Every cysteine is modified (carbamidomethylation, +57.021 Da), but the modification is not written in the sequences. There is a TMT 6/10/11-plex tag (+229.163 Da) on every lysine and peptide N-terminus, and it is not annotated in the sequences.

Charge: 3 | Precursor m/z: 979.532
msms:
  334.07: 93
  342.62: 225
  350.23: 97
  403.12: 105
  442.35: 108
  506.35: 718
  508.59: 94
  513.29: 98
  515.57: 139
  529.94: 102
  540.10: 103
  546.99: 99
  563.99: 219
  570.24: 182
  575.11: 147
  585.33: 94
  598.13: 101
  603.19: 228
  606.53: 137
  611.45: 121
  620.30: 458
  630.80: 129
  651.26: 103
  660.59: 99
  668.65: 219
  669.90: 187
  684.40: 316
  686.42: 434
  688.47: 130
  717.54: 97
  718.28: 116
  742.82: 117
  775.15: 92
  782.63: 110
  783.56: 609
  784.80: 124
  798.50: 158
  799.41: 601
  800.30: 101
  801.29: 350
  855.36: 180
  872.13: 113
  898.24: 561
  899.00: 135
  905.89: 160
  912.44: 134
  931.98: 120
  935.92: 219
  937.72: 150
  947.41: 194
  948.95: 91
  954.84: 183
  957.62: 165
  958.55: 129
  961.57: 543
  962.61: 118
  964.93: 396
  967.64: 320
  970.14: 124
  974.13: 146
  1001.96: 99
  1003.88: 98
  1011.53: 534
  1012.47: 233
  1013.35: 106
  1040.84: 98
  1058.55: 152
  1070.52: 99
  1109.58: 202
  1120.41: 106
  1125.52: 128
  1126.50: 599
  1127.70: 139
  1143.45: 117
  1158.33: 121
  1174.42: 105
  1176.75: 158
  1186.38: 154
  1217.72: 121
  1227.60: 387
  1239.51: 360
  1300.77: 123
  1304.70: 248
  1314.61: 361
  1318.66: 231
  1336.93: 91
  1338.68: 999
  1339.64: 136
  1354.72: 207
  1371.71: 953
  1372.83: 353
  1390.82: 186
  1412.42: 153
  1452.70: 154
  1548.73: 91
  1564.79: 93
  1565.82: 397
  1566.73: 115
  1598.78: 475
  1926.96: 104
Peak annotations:
1338.68 b10
1371.71 y11
506.35 y7++ or b7++
783.56 b12++
799.41 y5
1126.50 y8 or b8
1011.53 y7 or b7
1598.78 y13
620.30 b9++
686.42 y11++
1565.82 b12
1227.60 y9
1314.61 y10
1239.51 b9
1372.83 y11 M+1
684.40 b4 or y4
1304.70 y22++
342.62 y4++ or b4++
563.99 y8++ or b8++
1109.58 b8-NH3 or y8-NH3
570.24 b3
855.36 b14++
905.89 y15++ or b15++
798.50 b5
1452.70 b11
1339.64 b10 M+1
912.44 b6
742.82 y12++
1566.73 b12 M+1
442.35 b2
800.30 y5 M+1
1070.52 y18++
513.29 y2
Sequences that fit:
#1 VLQNNNVDLVNIGSTDIVDGNHK | 99%
Modifications: only the fixed ones
Theoretical neutral mass: 2935.5769 Da
Share of listed intensity explained: 52%
Bond coverage: 13 of 22
Protein match: Dystrophin (DMD, P11532)

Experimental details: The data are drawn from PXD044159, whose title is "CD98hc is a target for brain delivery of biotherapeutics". Sample from Homo sapiens. For digestion, trypsin was used. Tandem mass spectra were obtained on Orbitrap Fusion by means of CID fragmentation. Fragment tolerance: 0.5 m/z.